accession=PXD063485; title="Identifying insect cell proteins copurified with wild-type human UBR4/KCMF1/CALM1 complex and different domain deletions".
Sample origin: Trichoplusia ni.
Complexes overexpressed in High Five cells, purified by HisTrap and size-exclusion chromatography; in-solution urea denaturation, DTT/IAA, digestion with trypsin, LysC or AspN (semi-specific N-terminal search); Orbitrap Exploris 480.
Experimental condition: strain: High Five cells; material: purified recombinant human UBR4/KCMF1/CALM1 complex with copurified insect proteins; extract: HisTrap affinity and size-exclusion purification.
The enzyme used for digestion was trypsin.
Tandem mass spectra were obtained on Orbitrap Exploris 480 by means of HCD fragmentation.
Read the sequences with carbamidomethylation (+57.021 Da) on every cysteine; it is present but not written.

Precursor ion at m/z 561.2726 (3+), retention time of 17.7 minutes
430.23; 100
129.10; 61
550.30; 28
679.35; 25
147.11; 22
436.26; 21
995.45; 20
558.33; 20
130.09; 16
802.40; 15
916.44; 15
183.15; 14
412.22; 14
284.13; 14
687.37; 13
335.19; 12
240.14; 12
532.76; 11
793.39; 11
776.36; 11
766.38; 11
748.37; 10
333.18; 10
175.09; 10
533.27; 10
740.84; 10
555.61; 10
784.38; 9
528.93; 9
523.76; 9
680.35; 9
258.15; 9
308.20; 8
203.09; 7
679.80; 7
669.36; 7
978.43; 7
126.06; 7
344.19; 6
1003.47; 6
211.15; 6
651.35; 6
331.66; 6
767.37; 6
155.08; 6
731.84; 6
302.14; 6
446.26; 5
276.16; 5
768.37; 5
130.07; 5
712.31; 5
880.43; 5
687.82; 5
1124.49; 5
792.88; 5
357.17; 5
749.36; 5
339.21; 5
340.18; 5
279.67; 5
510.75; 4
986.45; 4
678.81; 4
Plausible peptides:
  PPLQNESNDEKPGEK (confidence 99%)
Modified residues: none; Elemental formula: C70H112N20O28; Matched intensity: 74%; Bond coverage: 13 of 14; Observed mass: 1680.796 Da; Cleavage: one end was not made by the enzyme
Labelled peaks:
m/z 430.23: y_4
m/z 129.10: y_1-H2O
m/z 550.30: b_5
m/z 147.11: y_1
m/z 436.26: b_4
m/z 995.45: b_9
m/z 558.33: y_5
m/z 130.09: y_1-NH3
m/z 802.40: y_7
m/z 916.44: y_8
m/z 183.15: int PL-CO
m/z 412.22: y_4-H2O
m/z 284.13: int PGE
m/z 687.37: y_6
m/z 335.19: y_6-H2O²⁺
m/z 766.38: b_7
m/z 748.37: b_7-H2O
m/z 333.18: y_3
m/z 533.27: b_5-NH3
m/z 555.61: prec-NH3³⁺
m/z 528.93: y_14³⁺
m/z 258.15: y_2-H2O
m/z 308.20: b_3
m/z 669.36: y_6-H2O
m/z 978.43: b_9-NH3
m/z 344.19: y_6²⁺
m/z 1003.47: y_9
m/z 211.15: int PL
m/z 155.08: int PG
m/z 276.16: y_2
m/z 768.37: b_14²⁺
m/z 130.07: y_2-NH3²⁺
m/z 880.43: b_8
m/z 687.82: y_12²⁺
m/z 1124.49: b_10
m/z 792.88: y_14²⁺
m/z 339.21: int PLQ
m/z 279.67: y_5²⁺
m/z 986.45: y_9-NH3
m/z 678.81: y_12-H2O²⁺